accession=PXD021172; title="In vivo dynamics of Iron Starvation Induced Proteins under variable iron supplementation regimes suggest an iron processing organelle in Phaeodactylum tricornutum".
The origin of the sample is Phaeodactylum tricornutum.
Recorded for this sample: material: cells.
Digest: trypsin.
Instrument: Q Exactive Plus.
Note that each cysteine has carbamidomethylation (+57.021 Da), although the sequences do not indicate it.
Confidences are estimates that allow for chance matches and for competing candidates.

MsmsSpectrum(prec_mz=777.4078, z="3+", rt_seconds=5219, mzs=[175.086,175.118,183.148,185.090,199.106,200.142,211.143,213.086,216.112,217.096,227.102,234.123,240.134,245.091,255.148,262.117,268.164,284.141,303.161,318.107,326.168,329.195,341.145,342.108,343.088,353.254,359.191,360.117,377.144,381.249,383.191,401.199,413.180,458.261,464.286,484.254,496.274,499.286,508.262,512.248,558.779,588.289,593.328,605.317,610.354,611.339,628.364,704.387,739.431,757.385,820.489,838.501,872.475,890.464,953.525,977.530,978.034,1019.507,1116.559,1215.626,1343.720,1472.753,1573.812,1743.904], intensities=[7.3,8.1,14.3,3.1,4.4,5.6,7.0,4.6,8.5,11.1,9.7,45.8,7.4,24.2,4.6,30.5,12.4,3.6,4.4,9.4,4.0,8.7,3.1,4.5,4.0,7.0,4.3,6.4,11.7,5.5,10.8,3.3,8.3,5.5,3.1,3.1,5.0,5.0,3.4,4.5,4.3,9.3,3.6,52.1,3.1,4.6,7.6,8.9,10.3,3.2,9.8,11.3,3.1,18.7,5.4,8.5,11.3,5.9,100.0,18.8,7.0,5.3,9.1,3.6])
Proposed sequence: NFDPLGLTEKVPEWVPWFR, 0.99
Mods: none
Theoretical neutral mass: 2329.1895 Da
Precursor mass error: +5.2 ppm
Backbone bonds with an ion: 14 of 18
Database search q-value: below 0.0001
Species: Phaeodactylum tricornutum
Observed mass: 2329.202 Da
Order taken from the database: N1-F2, P4-L5, G6-L7, W17-F18
Peak assignments:
mz,ion
1116.559,y8
605.317,y4
234.123,a2
262.117,b2
245.091,b2-NH3
1215.626,y9
890.464,y6
183.148,internal PL-CO
268.164,internal PLG
377.144,b3
978.034,y16^2+ iso1
383.191,internal DPLG
227.102,internal PE
588.289,y4-NH3
1573.812,y12
704.387,y5
977.530,y16^2+
413.180,internal PEW
175.118,y1
211.143,internal PL
1343.720,y10
360.117,b3-NH3
1019.507,y7
458.261,internal TEKV
381.249,internal PLGL
1472.753,y11
611.339,internal PLGLTE
213.086,internal DP
512.248,internal VPEW
199.106,internal PE-CO
303.161,y4^2+
359.191,internal TEK
558.779,y8^2+
326.168,internal DPL
1743.904,y14
508.262,y3
401.199,internal GLTE
757.385,b7
185.090,internal DP-CO